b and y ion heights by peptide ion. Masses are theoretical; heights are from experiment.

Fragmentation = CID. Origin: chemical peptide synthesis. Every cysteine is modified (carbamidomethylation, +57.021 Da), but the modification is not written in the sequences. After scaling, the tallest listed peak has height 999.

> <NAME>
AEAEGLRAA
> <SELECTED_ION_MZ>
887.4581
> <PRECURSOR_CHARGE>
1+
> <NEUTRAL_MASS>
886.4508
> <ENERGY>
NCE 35
#m/e|RA|ion
430.277|10|y4
487.299|470|y5
571.272|30|b6
616.341|40|y6
687.378|999|y7
727.373|280|b7
798.410|90|b8
816.421|200|y8

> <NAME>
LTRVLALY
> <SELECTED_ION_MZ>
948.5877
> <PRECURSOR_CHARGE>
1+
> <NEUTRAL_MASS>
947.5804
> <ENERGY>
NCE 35
#m/e|RA|ion
295.165|10|y2
371.240|160|b3
470.309|80|b4
479.286|30|y4
583.393|90|b5
654.430|370|b6
734.456|100|y6
767.514|999|b7
835.504|30|y7

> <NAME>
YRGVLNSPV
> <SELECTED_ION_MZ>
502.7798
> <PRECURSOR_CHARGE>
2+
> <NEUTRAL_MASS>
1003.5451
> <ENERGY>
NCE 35
#m/e|RA|ion
215.139|809|y2
302.171|370|y3
320.172|40|b2
395.714|30|b7²⁺
416.214|80|y4
444.240|160|b8²⁺
476.262|170|b4
529.298|70|y5
589.346|160|b5
685.388|50|y7
703.389|380|b6
790.421|999|b7

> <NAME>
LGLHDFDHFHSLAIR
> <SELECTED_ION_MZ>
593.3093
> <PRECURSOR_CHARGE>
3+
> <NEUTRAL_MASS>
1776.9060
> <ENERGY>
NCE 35
#m/e|RA|ion
175.119|23|y1
284.197|23|b3
288.203|23|y2
348.711|299|y6²⁺
359.240|69|y3
421.256|138|b4
422.245|218|y7²⁺
468.222|299|b8²⁺
472.324|207|y4
490.775|999|y8²⁺
536.283|712|b5
541.756|264|b9²⁺
548.288|80|y9²⁺
559.356|769|y5
610.286|230|b10²⁺
621.823|356|y10²⁺
653.802|69|b11²⁺
679.336|953|y11²⁺
683.351|34|b6
696.415|735|y6
710.344|57|b12²⁺
745.862|195|b13²⁺
747.865|884|y12²⁺
798.378|517|b7
802.404|80|b14²⁺
804.408|126|y13²⁺
832.918|207|y14²⁺
843.484|149|y7
935.437|207|b8
980.542|34|y8
1082.505|161|b9
1242.638|23|y10

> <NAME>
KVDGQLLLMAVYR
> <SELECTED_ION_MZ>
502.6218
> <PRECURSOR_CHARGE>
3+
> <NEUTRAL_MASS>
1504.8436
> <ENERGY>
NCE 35
#m/e|RA|ion
175.119|50|y1
254.648|40|y4²⁺
320.168|340|y5²⁺
321.184|90|b6²⁺
338.182|320|y2
343.198|30|b3
376.710|320|y6²⁺
377.727|410|b7²⁺
400.219|30|b4
433.252|50|y7²⁺
434.269|619|b8²⁺
437.251|619|y3
489.794|30|y8²⁺
508.288|509|y4
528.278|80|b5
535.307|390|b10²⁺
584.842|430|b11²⁺
639.328|999|y5
641.362|330|b6
666.373|110|b12²⁺
689.382|10|y12²⁺
752.412|440|y6
754.446|400|b7
865.496|20|y7
867.530|300|b8
998.570|30|b9
1069.607|20|b10

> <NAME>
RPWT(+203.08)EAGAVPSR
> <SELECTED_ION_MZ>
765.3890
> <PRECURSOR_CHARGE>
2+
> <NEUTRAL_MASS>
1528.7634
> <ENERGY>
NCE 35
#m/e|RA|ion
254.161|440|b2
262.151|10|y2
329.188|10|y7²⁺
359.204|190|y3
440.240|50|b3
458.272|50|y4
529.309|20|y5
536.757|20|b8²⁺
545.772|30|y9²⁺
586.331|80|y6
634.817|779|b10²⁺
638.812|40|y10²⁺
657.368|380|y7
678.333|60|b11²⁺
687.338|120|y11²⁺
744.367|210|b4
786.410|30|y8
873.410|30|b5
944.447|20|b6
1072.506|20|b8
1090.537|200|y9
1171.574|260|b9
1268.627|170|b10
1276.617|749|y10
1355.659|320|b11
1373.670|999|y11

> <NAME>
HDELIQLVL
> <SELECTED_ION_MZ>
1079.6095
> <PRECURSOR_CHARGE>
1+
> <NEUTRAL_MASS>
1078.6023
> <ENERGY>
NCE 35
#m/e|RA|ion
382.136|10|b3
495.220|50|b4
608.304|150|b5
736.362|150|b6
849.446|410|b7
948.515|999|b8